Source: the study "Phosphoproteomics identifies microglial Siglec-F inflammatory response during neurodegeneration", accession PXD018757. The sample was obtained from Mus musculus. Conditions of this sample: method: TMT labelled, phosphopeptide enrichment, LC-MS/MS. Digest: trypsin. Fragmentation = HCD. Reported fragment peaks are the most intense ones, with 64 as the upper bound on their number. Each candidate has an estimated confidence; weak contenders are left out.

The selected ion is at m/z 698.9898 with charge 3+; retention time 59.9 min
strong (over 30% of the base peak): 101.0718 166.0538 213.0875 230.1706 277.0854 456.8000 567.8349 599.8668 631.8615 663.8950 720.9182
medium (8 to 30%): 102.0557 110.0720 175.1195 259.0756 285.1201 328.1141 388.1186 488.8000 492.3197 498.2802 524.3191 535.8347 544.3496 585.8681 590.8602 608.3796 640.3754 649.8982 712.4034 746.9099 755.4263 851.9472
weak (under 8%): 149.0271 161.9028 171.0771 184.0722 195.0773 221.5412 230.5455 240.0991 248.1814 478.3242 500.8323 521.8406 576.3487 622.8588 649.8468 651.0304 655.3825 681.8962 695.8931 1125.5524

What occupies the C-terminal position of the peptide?
Methionine (M).

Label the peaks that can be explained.
- 166.0538: y1 +M(ox)
- 488.8000: b4++
- 524.3191: b5++ +A
- 567.8349: b6++ +S
- 631.8615: b7++ +Q
- 695.8931: b8++ +Q
- 277.0854: y2-H2O
- 622.8588: b7-H2O++
- 851.9472: b11-H3PO4++
- 101.0718: immonium Q
- 102.0557: immonium E
- 230.1706: intact tag

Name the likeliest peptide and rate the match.
(tmt)-M(ox)K(tmt)LEASQQNS(ph)EEM(ox)
Certainty: high, 99%

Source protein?
B-cell CLL/lymphoma 7 protein family member A (Bcl7a, Q9CXE2), residues 198 to 210.

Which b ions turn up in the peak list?
b4, b5, b6, b7 and b8.

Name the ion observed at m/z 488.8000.
The m/z 488.8000 peak is b4++, meaning the first 4 residues (MKLE), charge 2+.